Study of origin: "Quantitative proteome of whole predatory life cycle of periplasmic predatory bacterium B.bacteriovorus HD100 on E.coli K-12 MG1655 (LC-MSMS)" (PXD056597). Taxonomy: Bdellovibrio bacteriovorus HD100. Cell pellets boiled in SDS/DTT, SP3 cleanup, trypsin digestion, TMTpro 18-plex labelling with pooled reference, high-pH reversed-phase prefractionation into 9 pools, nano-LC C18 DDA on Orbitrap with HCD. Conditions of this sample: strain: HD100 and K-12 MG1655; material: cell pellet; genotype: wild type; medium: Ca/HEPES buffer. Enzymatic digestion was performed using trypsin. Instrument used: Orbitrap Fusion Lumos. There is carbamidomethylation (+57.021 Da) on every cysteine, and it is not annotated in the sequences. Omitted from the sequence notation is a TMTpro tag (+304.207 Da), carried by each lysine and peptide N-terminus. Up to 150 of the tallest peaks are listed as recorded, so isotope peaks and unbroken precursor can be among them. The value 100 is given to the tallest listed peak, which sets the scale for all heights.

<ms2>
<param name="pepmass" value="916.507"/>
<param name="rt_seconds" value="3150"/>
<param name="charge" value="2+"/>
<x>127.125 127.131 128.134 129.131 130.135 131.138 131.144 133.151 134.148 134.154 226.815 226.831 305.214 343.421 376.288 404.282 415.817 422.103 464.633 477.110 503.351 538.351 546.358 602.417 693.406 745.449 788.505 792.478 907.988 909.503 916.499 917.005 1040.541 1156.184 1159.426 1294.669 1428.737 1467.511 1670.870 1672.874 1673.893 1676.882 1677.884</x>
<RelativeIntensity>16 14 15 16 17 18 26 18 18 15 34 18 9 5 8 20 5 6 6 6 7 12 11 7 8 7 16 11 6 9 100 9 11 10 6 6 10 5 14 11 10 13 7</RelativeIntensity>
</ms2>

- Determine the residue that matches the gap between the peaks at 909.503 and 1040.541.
  Gap: 131.038 | Match: methionine (M) | Residue mass: 131.040

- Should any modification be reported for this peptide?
  None to report.

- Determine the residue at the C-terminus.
  The residue is lysine (K).

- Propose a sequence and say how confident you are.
  VTTSVMNQESK (secure)

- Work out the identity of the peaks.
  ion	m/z
reporter	127.125
reporter	127.131
reporter	128.134
reporter	129.131
reporter	130.135
reporter	131.138
reporter	131.144
reporter	133.151
reporter	134.148
reporter	134.154
whole tag	305.214
a1	376.288
b1	404.282
y2	538.351
b4	693.406
b5	792.478
p-NH3++	907.988
y5	909.503
y6	1040.541
b9	1294.669
y10	1428.737